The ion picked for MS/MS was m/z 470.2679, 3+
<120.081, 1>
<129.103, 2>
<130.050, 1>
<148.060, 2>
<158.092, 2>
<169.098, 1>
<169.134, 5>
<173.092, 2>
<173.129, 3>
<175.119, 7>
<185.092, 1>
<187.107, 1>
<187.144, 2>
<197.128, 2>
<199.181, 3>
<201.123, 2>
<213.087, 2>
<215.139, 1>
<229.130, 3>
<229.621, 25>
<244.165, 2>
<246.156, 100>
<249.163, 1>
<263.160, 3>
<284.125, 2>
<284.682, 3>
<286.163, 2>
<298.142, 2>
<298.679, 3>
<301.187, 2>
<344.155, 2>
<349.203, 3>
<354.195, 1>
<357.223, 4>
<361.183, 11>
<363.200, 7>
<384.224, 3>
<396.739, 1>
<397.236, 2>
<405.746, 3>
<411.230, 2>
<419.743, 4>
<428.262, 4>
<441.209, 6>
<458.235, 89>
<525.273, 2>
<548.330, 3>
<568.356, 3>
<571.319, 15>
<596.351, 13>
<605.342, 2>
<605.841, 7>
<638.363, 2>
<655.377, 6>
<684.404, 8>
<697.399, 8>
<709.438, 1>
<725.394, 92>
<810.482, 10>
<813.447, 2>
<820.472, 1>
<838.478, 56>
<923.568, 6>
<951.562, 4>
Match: SLRAPAELLPDAR - 99%
Modifications: none
Formula: C61H105N19O19
Precursor mass error: -1.1 ppm
Backbone bonds with an ion: 11 of 12
Observed mass: 1407.782 Da
Residues the ladder does not order: S1-L2
Marked peaks:
ion	m/z
y1-NH3+	158.092
int(AP)	169.098
a2+	173.129
y1+	175.119
int(PD-CO)	185.092
b2+	201.123
int(PD)	213.087
y2-NH3+	229.130
y4++	229.621
y2+	246.156
b5++	263.160
int(PDA)	284.125
y5++	286.163
int(PAE)	298.142
b6++	298.679
y3-NH3+	344.155
b7-H2O++	354.195
b3+	357.223
y3+	361.183
b7++	363.200
b8++	419.743
b4+	428.262
y4-NH3+	441.209
y4+	458.235
a6+	568.356
y5+	571.319
b6+	596.351
y6+	684.404
a7+	697.399
b7+	725.394
a8+	810.482
y7+	813.447
b8-H2O+	820.472
b8+	838.478
a9+	923.568
b9+	951.562

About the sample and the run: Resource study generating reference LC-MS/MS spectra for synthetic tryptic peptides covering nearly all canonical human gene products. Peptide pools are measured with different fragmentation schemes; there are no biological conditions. The sample: run type: standard. Peptide fragmentation: HCD. Sample: chemically synthesised peptides.